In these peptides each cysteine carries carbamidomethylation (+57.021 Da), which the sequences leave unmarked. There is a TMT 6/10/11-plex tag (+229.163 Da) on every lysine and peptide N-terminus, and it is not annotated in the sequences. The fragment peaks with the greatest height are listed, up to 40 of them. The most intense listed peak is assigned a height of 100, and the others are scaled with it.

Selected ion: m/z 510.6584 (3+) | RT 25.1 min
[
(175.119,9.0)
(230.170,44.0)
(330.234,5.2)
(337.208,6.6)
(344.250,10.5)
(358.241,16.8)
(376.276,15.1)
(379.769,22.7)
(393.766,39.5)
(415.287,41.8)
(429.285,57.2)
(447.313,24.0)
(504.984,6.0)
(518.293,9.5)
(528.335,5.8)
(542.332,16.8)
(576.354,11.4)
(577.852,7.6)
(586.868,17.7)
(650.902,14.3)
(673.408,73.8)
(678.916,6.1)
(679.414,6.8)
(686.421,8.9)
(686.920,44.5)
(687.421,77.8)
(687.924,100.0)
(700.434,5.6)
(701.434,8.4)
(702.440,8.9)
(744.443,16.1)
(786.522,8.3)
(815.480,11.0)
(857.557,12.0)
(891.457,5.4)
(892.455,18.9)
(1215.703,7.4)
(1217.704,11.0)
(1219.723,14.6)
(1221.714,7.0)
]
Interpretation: QKAAPEAK [99%]
Modifications: only the fixed ones
Chemical formula: C60[13C]12H123N14[15N]3O18
Theoretical neutral mass: 1528.9546 Da
Error: -0.8 ppm
Backbone bonds with an ion: 7 of 7
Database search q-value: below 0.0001
From protein: Nucleolin (NCL, P19338)
Residues: 287-294
Precursor neutral mass: 1528.953 Da
Order not fixed by the main ion series: none
Matched peaks: 230.170 cleaved tag | 330.234 a1 | 337.208 y4++ | 376.276 y1 | 393.766 b3++ | 429.285 b4++ | 447.313 y2 | 504.984 precursor-NH3+++ | 542.332 b6++ | 576.354 y3 | 577.852 b7++ | 586.868 y7++ | 673.408 y4 | 744.443 y5 | 786.522 b3 | 815.480 y6 | 857.557 b4

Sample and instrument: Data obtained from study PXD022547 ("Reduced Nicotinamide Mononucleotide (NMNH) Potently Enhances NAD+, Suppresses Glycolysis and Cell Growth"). Sample from Homo sapiens. The protease here was trypsin. Tandem mass spectra were obtained on Orbitrap Fusion Lumos by means of HCD fragmentation.